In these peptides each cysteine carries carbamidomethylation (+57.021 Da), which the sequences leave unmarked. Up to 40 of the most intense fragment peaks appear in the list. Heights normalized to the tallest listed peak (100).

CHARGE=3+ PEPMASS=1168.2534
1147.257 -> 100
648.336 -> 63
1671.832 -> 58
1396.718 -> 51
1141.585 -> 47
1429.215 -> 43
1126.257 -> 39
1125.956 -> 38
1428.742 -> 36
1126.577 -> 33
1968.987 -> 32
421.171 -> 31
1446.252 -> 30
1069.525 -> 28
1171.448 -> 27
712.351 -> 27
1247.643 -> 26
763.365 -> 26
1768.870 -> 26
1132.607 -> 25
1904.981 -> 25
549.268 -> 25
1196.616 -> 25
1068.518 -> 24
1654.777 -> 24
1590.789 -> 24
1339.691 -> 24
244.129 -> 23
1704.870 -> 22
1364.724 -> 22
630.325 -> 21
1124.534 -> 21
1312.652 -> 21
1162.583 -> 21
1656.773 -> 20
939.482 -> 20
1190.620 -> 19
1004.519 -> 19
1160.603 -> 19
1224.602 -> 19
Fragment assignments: y5 at 712.35, y7 +LN at 939.48, y8 +E at 1068.52, y9 +K at 1196.62, y13 at 1654.78, b4 at 421.17, b5 +K at 549.27, b6 +V at 648.34, b7 +D at 763.37, b10 +TM(ox)I at 1124.53, y8-CH4SO at 1004.52, y10-CH4SO at 1247.64, y27-NH3(2+) at 1590.79, b6-H2O at 630.33, parent-NH3(3+) at 1162.58, y8 iso1 at 1069.53
Proposed sequence: FSADKVDTM(ox)IVQAISLLDDLDKELNNYIM(ox)R, 0.90
Calculated monoisotopic mass: 3501.7371 Da
Share of listed intensity explained: 35%
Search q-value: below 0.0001
Source protein: Nucleolar protein 58 (NOP58, Q9Y2X3)
Location: 153-182
Taxon: Homo sapiens
Measured neutral mass: 3501.738 Da
Order taken from the database: F1-D4, T8-I10, V11-L17, D18-D21, L24-N25, N26-R30

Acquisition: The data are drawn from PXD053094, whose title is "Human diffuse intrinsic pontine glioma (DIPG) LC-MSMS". This one is from Homo sapiens. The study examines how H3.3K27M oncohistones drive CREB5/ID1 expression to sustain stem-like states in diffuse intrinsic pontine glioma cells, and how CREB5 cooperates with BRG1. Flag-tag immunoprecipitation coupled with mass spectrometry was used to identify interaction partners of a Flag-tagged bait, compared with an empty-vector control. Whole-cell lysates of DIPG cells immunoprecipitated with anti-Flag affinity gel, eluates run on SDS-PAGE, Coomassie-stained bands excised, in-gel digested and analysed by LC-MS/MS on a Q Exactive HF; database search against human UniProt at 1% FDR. Sample details: material: anti-Flag immunoprecipitate from whole-cell lysate; extract: Flag affinity pull-down, SDS-PAGE gel bands. Digested with trypsin. For these measurements the instrument was Q Exactive HF and fragmentation was done by HCD.